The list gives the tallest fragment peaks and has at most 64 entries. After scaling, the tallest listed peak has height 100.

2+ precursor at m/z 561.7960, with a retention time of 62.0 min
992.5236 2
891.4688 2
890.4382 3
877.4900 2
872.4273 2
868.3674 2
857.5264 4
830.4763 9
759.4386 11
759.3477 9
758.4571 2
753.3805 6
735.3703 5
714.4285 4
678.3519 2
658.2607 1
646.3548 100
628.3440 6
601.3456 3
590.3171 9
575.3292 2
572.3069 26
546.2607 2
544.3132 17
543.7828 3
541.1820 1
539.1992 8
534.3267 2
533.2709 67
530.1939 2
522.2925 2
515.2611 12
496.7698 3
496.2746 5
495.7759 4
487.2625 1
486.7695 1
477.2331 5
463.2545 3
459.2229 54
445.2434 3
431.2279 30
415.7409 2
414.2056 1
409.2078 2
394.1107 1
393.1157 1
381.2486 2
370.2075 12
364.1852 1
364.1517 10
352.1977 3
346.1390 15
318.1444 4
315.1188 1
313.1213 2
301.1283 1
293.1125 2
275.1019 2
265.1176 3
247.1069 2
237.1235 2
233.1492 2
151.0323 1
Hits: {"EYALLYHTL": 0.99}
Calculated mass: 1121.5757 Da
Mass error: +1.5 ppm
Matched intensity: 72%
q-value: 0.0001
Protein match: Diamine oxidase [copper-containing] (AOC1, P19801)
Neutral mass: 1121.577 Da
Stretches of unproven order: E1-Y2, T8-L9
Peak annotations: 233.1492: y2; 265.1176: a2; 275.1019: b2-H2O; 293.1125: b2; 301.1283: internal YH; 346.1390: b3-H2O; 352.1977: y3-H2O; 364.1517: b3; 370.2075: y3; 415.7409: y7++; 459.2229: b4-H2O; 477.2331: b4; 515.2611: y4-H2O; 533.2709: y4; 572.3069: b5-H2O; 590.3171: b5; 628.3440: y5-H2O; 646.3548: y5; 735.3703: b6-H2O; 753.3805: b6; 759.4386: y6; 830.4763: y7; 872.4273: b7-H2O; 890.4382: b7

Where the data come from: Organism of origin: Homo sapiens. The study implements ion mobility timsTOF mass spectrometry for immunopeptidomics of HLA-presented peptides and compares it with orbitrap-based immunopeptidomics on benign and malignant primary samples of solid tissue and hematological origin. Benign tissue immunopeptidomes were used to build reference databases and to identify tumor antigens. The sample: extract: HLA ligand immunoaffinity purification; method: Orbitrap Fusion Lumos DDA. Enzyme: none (no digestion step). Precursor fragmentation: CID.